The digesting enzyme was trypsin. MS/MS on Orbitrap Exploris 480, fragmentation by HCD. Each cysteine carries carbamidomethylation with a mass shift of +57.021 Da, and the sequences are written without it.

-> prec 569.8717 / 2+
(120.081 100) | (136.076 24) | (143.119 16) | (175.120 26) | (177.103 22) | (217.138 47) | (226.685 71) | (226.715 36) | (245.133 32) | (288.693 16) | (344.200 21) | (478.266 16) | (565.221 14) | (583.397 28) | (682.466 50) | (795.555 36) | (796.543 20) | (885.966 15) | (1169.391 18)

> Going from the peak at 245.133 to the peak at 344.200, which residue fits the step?
The match is valine (V): gap 99.067, residue mass 99.068.

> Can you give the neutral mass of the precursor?
In daltons, 1137.729, from (m/z − 1.00728) × 2.

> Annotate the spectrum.
175.12	y1 +R
583.40	y5
682.47	y6 +V
795.56	y7 +I
245.13	b2 +ML
344.20	b3 +V
217.14	a2

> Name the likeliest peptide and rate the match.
{"MLVIVVLPVR": "almost certain"}

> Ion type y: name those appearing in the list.
y1, y5, y6 and y7.